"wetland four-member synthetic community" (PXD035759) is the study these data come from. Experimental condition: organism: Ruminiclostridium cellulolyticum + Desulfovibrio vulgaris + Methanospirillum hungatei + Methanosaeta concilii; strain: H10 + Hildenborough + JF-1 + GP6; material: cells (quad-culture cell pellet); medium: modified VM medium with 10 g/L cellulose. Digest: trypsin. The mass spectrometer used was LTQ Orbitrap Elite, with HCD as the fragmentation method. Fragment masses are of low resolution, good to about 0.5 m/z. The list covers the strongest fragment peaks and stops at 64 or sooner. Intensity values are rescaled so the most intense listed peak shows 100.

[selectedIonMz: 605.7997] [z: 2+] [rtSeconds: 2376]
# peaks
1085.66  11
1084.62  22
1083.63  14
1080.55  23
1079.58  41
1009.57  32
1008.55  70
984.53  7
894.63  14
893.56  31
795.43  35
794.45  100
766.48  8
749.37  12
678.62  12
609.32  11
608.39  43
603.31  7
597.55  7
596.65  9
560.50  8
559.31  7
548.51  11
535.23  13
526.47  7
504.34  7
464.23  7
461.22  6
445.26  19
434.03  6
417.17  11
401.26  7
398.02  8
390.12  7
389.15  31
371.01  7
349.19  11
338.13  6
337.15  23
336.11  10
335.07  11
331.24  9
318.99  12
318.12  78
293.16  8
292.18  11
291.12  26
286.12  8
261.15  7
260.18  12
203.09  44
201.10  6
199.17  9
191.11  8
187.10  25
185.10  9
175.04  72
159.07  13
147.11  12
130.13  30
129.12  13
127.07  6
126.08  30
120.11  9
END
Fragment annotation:
129.12,y1-H2O
130.13,y1-NH3
147.11,y1
159.07,imm. W
175.04,a2
185.10,b2-H2O
203.09,b2
260.18,y2
318.12,b3
331.24,y3
398.02,y6 2+
417.17,b4
445.26,y4
596.65,prec-H2O 2+
603.31,b5
608.39,y5
609.32,y5 isotope
766.48,b6
794.45,y6
795.43,y6 isotope
893.56,y7
894.63,y7 isotope
1008.55,y8
1009.57,y8 isotope
1079.58,y9
1080.55,y9 isotope
Candidate: MADVWYNAIK
Est. probability: 99%
Chemical formula: C56H83N13O15S | Theoretical neutral mass: 1209.5852 Da | Error: -0.3 ppm | Matched intensity: 63% | Bond coverage: 9 of 9 | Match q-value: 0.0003 | Protein match: cellulase (Ccel_2395, B8I5J2) | Neutral mass: 1209.585 Da